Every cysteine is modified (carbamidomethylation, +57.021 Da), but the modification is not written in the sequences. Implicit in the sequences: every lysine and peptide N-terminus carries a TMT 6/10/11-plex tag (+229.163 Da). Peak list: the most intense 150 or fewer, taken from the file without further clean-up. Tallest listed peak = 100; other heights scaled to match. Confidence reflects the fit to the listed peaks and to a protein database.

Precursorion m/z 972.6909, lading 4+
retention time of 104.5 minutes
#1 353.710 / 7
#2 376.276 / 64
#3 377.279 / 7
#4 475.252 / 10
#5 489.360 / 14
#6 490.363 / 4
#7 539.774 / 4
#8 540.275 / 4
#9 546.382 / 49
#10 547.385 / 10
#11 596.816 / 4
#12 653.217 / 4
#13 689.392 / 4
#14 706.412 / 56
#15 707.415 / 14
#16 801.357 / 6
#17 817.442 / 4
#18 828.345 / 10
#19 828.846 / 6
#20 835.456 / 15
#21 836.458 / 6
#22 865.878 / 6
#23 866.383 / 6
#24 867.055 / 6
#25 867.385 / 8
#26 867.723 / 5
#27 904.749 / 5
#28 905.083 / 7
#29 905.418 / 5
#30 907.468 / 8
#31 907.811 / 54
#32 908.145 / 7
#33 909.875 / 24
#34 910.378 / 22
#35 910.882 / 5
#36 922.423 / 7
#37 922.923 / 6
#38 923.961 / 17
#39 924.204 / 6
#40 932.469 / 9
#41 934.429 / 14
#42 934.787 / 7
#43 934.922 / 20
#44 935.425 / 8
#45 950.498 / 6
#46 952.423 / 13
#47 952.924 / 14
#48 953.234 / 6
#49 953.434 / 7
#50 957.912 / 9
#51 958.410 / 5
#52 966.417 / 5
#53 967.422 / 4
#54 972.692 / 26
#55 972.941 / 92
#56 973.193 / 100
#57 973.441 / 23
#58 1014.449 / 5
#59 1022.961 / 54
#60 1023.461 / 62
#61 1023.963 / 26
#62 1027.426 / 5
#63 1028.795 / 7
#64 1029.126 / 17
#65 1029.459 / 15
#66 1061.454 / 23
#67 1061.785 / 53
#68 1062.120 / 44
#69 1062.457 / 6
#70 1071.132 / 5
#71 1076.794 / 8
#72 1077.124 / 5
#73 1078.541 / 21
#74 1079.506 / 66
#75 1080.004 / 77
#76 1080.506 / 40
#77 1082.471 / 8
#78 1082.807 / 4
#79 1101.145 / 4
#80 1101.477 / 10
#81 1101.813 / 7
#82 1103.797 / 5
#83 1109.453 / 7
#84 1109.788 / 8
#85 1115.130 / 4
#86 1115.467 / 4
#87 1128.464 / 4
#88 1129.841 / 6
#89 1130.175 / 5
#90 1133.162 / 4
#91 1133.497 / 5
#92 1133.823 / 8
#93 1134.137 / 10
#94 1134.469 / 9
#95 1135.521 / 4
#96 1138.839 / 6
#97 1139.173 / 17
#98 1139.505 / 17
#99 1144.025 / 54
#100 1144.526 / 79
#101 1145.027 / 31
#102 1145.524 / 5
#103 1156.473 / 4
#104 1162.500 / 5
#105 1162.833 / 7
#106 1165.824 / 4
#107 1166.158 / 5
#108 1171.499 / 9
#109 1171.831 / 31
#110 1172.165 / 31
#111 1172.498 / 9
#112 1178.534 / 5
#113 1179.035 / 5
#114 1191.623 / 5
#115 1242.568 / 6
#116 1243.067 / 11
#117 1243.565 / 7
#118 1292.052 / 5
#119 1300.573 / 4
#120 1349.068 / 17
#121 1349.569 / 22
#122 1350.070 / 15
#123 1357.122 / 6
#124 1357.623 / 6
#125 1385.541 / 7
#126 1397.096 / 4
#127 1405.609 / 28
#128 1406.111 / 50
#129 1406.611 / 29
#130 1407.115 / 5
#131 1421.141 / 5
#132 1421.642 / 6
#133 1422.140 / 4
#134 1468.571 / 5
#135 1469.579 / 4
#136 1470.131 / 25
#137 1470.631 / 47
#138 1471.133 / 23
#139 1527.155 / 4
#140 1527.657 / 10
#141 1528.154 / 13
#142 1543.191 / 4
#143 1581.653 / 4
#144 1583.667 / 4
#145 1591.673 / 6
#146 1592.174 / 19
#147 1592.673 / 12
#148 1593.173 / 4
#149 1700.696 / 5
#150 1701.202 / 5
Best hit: EEM(ox)NYDENDNRYILLES(ph)QDIENECGLK
Certainty: 99%
Mods: oxidation on M3 and phosphorylation on S17; Formula: C154[13C]8H254N39[15N]2O63PS2; Calculated monoisotopic mass: 3886.7320 Da; Mass error: +0.6 ppm; Matched intensity: 68%; Backbone bonds with an ion: 17 of 26; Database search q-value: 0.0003; Protein: Uncharacterized protein (PF3D7_1308000, C0H5A5); Species: Plasmodium falciparum; Measured neutral mass: 3886.734 Da
Fragment ions:
353.710: y4++
376.276: y1+
377.279: y1+ isotope
475.252: y6++
489.360: y2+
490.363: y2+ isotope
539.774: y7++
540.275: y7++ isotope
546.382: y3+
547.385: y3+ isotope
689.392: y4-NH3+
706.412: y4+
707.415: y4+ isotope
801.357: y11++
817.442: y5-H2O+
828.345: b11++
828.846: b11++ isotope
835.456: y5+
836.458: y5+ isotope
865.878: y12++
866.383: y12++ isotope
909.875: b12++
910.378: b12++ isotope
910.882: b12++ 2nd isotope
922.423: y13++
922.923: y13++ isotope
932.469: y6-NH3+
957.912: b13-NH3++
958.410: b13-NH3++ isotope
966.417: b13++
972.692: precursor++++
972.941: precursor++++ isotope
973.193: precursor++++ 2nd isotope
973.441: precursor++++ 3rd isotope
1014.449: b14-NH3++
1022.961: b14++
1023.461: b14++ isotope
1023.963: b14++ 2nd isotope
1027.426: b6+
1078.541: y7+
1079.506: b15++
1080.004: b15++ isotope
1080.506: b15++ 2nd isotope
1135.521: b16-NH3++
1144.025: b16++
1144.526: b16++ isotope
1145.027: b16++ 2nd isotope
1145.524: b16++ 3rd isotope
1156.473: b7+
1178.534: b17-H3PO4++
1179.035: b17-H3PO4++ isotope
1191.623: y8+
1242.568: b18-H3PO4++
1243.067: b18-H3PO4++ isotope
1243.565: b18-H3PO4++ 2nd isotope
1349.068: b19++
1349.569: b19++ isotope
1350.070: b19++ 2nd isotope
1385.541: b9+
1397.096: b20-NH3++
1405.609: b20++
1406.111: b20++ isotope
1406.611: b20++ 2nd isotope
1407.115: b20++ 3rd isotope
1421.141: b21-H3PO4++
1421.642: b21-H3PO4++ isotope
1422.140: b21-H3PO4++ 2nd isotope
1470.131: b21++
1470.631: b21++ isotope
1471.133: b21++ 2nd isotope
1527.155: b22++
1527.657: b22++ isotope
1528.154: b22++ 2nd isotope
1591.673: b23++
1592.174: b23++ isotope
1592.673: b23++ 2nd isotope
1593.173: b23++ 3rd isotope

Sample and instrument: Derived from Plasmodium falciparum 3D7. Recorded for this sample: strain: 3D7 DiCre PP7-HA:loxP; material: schizonts (saponin-lysed parasite pellet); medium: RPMI 1640 with Albumax II in human erythrocytes; extract: SMOAC phosphopeptide enrichment, basic reversed-phase fractionation; tmt channels: vehicle (DMSO) vs rapamycin-induced PP7 disruption, 5 each; fraction: fraction 4. Protein cleavage by trypsin. For these measurements the instrument was Orbitrap Eclipse and fragmentation was done by CID.